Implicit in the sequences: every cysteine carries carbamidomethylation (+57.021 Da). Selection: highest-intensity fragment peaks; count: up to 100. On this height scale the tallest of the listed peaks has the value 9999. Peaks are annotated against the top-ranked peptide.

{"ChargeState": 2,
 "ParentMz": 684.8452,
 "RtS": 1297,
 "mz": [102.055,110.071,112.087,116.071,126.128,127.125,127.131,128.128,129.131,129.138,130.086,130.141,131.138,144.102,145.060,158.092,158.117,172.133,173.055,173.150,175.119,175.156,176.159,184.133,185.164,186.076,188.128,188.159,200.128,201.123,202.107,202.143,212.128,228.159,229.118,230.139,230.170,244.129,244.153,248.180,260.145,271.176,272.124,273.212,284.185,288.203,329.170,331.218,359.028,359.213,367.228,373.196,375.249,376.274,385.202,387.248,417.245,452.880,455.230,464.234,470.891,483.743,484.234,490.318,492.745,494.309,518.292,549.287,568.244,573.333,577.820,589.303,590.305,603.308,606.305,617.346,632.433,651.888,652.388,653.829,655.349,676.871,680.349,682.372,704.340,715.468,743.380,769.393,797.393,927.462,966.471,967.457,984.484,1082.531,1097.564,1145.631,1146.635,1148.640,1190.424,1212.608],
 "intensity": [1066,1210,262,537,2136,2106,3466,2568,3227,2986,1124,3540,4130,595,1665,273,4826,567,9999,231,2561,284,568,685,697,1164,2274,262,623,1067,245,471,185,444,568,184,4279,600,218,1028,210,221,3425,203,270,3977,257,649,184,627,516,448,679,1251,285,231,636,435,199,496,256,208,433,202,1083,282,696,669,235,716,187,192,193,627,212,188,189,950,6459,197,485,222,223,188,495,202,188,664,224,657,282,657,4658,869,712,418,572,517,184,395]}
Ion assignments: 175.119: y1; 417.245: y3; 518.292: y4; 655.349: y5; 769.393: y6; 927.462: y8; 464.234: y8(2+); 984.484: y9; 492.745: y9(2+); 1097.564: y10; 549.287: y10(2+); 173.055: b1; 272.124: b2; 158.092: y1-NH3; 455.230: y8-H2O(2+); 966.471: y9-H2O; 967.457: y9-NH3; 483.743: y9-H2O(2+); 484.234: y9-NH3(2+); 590.305: y11-NH3(2+); 145.060: a1; 244.129: a2; 102.055: imm E; 110.071: imm H; 112.087: imm R-NH3
Likeliest peptide: (+43.01)-EVIGGTNHTLER
Probability: 90%
Close rivals: (+43.01)-EVIGGTNHTELR, probability 5%
These differ by one swap of neighbours.
Chemical formula: C56H93N19O21; Precursor error: -2.6 ppm; Cleavages seen: 9 of 11; From protein: NFX1-type zinc finger-containing protein 1 (ZNFX1, Q9P2E3); Position in protein: 1874-1885

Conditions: Organism: Homo sapiens. Recorded for this sample: strain: U1810; material: lung cancer cell line cells; time: 32 h after transfection; method: TMT-10plex, HiRIEF, Q Exactive. Peptides were generated by digestion with trypsin. The fragments were produced by HCD.